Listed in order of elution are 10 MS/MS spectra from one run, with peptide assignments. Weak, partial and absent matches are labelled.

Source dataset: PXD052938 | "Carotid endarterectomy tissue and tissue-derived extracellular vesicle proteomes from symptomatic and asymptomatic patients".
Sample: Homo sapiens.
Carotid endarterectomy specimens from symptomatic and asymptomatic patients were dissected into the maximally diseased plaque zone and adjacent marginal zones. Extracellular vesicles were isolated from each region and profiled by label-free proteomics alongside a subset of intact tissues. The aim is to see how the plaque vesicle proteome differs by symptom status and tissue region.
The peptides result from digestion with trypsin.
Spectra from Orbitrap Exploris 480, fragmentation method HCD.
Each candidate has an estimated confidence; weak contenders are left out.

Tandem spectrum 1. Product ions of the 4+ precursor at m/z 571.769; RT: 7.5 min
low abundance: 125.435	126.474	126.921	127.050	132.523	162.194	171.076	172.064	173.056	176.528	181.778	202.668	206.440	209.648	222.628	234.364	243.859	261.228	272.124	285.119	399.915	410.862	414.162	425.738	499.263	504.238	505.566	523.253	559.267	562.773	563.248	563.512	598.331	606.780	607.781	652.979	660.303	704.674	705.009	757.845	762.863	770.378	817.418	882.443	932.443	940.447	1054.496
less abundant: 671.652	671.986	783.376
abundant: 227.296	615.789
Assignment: GDVGIRGDP[+15.9949]GNP[+15.9949]GQDSQERGP[+15.9949]K, 40%
Annotated peaks: 615.79 y11++ | 671.99 y19+++ isotope | 671.65 y19+++ | 705.01 y20+++ isotope | 598.33 b6 | 940.45 b10 | 704.67 y20+++ | 932.44 y8 | 559.27 y10++ | 757.85 y14++ | 173.06 b2 | 770.38 b8 | 817.42 y7 | 505.57 y14+++ | 410.86 y11+++ | 285.12 internal-P[+15.9949]GN | 272.12 b3 | 606.78 y11-H2O++ | 414.16 internal-P[+15.9949]GQD | 1054.50 b11

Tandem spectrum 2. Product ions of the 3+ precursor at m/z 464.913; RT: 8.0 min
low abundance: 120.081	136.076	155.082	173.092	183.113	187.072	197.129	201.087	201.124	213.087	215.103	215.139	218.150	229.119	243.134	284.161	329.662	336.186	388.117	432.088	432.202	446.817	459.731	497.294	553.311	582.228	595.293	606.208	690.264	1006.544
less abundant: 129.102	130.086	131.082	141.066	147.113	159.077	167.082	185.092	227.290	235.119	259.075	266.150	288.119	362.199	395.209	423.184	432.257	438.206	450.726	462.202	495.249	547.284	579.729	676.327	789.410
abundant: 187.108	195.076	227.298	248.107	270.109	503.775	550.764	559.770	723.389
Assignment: GTEVPSVPEHGRK, 99%
Elemental formula: C59H97N19O20 | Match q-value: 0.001 | Cleavage: one end was not made by the enzyme
Annotated peaks: 503.78 y9++ | 723.39 y6 | 270.11 b3-H2O | 129.10 y1-H2O | 147.11 y1 | 130.09 y1-NH3 | 266.15 internal-VPS-H2O | 362.20 y6++ | 141.07 b2-H2O | 159.08 b2 | 288.12 b3 | 131.08 a2 | 553.31 y10++ | 284.16 internal-VPS | 1006.54 y9 | 497.29 y4

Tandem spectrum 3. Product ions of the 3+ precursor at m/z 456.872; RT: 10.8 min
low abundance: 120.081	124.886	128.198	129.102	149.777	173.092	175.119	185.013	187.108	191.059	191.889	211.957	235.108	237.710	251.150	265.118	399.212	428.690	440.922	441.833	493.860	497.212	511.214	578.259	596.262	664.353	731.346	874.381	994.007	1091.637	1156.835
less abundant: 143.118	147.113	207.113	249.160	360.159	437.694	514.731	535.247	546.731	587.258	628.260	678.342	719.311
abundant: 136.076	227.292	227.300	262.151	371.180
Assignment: IYAM[+15.9949]HW[+15.9949]GTDSR, 70%
Annotated peaks: 136.08 imm Y | 262.15 y2 | 360.16 y6-H2O++ | 249.16 a2 | 535.25 y5 | 628.26 y10++ | 546.73 y9++ | 719.31 y6-H2O | 437.69 y7++ | 514.73 y9-CH4SO++ | 596.26 y10-CH4SO++ | 511.21 y8++ | 874.38 y7 | 428.69 y7-H2O++ | 175.12 y1

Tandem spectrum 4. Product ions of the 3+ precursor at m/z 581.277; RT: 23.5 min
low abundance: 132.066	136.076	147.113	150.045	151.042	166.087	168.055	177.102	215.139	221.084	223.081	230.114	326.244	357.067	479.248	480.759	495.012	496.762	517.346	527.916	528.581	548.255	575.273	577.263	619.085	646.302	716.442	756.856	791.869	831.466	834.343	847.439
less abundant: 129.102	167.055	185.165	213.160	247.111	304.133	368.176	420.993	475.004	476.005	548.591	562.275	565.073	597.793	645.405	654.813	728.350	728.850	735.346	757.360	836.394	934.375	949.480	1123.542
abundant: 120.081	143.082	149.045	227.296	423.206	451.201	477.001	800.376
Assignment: AASGFNAM[+31.9898]EDAQTLRK, 90%
Elemental formula: C71H116N22O27S | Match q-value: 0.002
Annotated peaks: 800.38 y14++ | 143.08 b2 | 120.08 imm F | 654.81 y11++ | 597.79 y10++ | 728.85 y12++ isotope | 1123.54 y9 | 562.28 y9++ | 728.35 y12++ | 645.41 y5 | 129.10 y1-H2O | 716.44 y6 | 791.87 y14-NH3++ | 147.11 y1 | 756.86 y13++ | 517.35 y4 | 831.47 y7 | 575.27 precursor-H2O+++ | 480.76 y8++ | 646.30 y11-NH3++ | 230.11 b3

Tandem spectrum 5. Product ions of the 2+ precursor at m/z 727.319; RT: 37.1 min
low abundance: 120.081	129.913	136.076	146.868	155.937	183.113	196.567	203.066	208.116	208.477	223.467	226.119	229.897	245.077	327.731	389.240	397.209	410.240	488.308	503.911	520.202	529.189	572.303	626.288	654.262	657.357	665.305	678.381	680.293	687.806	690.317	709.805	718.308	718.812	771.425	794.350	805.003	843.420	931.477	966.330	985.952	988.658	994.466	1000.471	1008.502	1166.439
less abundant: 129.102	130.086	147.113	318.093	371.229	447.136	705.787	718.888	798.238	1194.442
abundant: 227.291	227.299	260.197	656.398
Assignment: SDDEVDDPAVELK, carrying a sodium ion in place of a proton (+21.982 Da) at an undetermined site, 90%
Annotated peaks: 656.40 y6 | 260.20 y2 | 147.11 y1 | 798.24 b7 | 1194.44 b11 | 130.09 y1-NH3 | 129.10 y1-H2O | 318.09 b3 | 371.23 y3-H2O | 447.14 b4 | 203.07 b2 | 389.24 y3 | 626.29 y11++ | 718.81 precursor-NH3++ | 397.21 internal-PAVE | 488.31 y4 | 771.43 y7 | 966.33 b9 | 718.31 precursor-H2O++ | 1166.44 a11

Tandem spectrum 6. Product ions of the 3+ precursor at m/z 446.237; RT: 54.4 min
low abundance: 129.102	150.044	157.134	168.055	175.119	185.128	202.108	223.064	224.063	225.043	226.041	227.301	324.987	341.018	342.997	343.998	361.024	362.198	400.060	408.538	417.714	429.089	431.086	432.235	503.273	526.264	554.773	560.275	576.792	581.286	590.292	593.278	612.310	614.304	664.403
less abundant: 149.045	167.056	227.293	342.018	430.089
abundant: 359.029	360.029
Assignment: LATVGELQAAWR + a sodium ion in place of a proton (+21.982 Da) (site open), 40%
Annotated peaks: 576.79 y10++ | 612.31 y11++ | 157.13 a2 | 503.27 y4 | 185.13 b2 | 526.26 y9++ | 614.30 y5-NH3 | 432.24 y3 | 175.12 y1

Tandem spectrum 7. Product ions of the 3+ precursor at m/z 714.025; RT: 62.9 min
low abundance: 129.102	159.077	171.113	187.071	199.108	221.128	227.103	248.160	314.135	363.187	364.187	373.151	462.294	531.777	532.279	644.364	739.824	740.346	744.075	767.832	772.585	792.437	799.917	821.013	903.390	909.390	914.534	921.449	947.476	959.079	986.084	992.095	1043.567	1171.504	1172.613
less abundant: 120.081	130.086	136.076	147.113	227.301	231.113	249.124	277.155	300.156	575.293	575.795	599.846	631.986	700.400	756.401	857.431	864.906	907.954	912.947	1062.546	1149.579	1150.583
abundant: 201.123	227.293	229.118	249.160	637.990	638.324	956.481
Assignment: DIPTN[+0.9840]SPELEETLTHTITK, 99%
Elemental formula: C92H150N22O36 | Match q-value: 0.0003
Annotated peaks: 638.32 y17+++ isotope | 201.12 a2 | 637.99 y17+++ | 956.48 y17++ | 229.12 b2 | 857.43 y15++ | 907.95 y16++ | 756.40 y13++ | 147.11 y1 | 700.40 y6 | 130.09 y1-NH3 | 129.10 y1-H2O | 799.92 y14++ | 314.14 internal-PTN[+0.9840] | 914.53 y8 | 248.16 y2 | 1043.57 y9 | 1172.61 y10 | 947.48 y17-H2O++ | 462.29 y4

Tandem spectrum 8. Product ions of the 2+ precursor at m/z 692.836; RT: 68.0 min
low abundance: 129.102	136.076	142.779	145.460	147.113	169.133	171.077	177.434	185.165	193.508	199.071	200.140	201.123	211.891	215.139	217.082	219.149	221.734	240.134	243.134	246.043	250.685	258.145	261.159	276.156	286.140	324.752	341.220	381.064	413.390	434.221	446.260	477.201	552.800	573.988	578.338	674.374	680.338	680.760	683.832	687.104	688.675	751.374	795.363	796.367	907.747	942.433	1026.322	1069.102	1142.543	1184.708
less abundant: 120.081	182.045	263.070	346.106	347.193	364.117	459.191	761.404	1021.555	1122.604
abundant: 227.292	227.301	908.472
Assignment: N[+0.9840]M[+15.9949]TLFSDLVAEK, 99%
Elemental formula: C60H97N13O22S | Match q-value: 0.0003
Annotated peaks: 908.47 y8 | 263.07 b2 | 1122.60 y10 | 346.11 b3-H2O | 120.08 imm F | 364.12 b3 | 761.40 y7 | 1021.56 y9 | 459.19 b4-H2O | 347.19 y3 | 683.83 precursor-H2O++ | 129.10 y1-H2O | 258.15 y2-H2O | 446.26 y4 | 215.14 internal-TL | 147.11 y1 | 276.16 y2 | 552.80 y10-H2O++ | 674.37 y6 | 246.04 b2-NH3 | 199.07 b2-CH4SO | 477.20 b4 | 261.16 internal-LF

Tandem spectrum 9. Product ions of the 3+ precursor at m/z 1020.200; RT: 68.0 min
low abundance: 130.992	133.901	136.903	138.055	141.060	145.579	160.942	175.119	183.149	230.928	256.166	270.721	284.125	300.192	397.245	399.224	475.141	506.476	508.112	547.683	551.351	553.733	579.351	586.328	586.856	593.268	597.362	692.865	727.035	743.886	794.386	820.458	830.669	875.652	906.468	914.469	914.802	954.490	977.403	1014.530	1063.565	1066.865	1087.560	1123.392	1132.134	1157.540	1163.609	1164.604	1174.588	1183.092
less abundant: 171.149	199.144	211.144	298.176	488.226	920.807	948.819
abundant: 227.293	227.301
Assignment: VVTPLSPPTNLHLEANPDTGVLTVSW[+15.9949]ER, 40%
Annotated peaks: 199.14 b2 | 171.15 a2 | 298.18 internal-VTP | 488.23 y3-H2O | 300.19 b3 | 906.47 y7 | 399.22 internal-TPLS | 1183.09 y21++ | 597.36 b6 | 579.35 b6-H2O | 1174.59 y21-NH3++ | 1014.53 precursor-NH3+++ | 593.27 y4 | 397.25 b4 | 1163.61 y10 | 175.12 y1

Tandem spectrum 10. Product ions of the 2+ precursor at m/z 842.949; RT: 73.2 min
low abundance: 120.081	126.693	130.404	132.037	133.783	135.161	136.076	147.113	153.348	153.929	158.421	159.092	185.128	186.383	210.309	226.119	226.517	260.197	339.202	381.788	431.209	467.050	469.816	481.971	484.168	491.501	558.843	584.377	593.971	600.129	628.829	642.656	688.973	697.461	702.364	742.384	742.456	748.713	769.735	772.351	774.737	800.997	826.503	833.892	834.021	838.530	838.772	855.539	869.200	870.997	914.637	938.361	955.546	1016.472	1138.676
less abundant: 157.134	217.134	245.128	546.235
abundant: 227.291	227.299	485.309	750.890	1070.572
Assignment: ALPFWN[+0.9840]EEIVPQIK, 99%
Elemental formula: C81H121N17O22 | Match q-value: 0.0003
Annotated peaks: 750.89 y12++ | 485.31 y4 | 1070.57 y9 | 245.13 internal-PF | 217.13 internal-PF-CO | 157.13 a2 | 546.24 internal-PFWN[+0.9840] | 628.83 y10++ | 955.55 y8 | 826.50 y7 | 584.38 y5 | 260.20 y2 | 431.21 internal-PFW | 159.09 imm W | 339.20 internal-PQI | 185.13 b2 | 120.08 imm F | 147.11 y1 | 697.46 y6 | 742.38 y12-NH3++ | 702.36 y11++ | 226.12 internal-PQ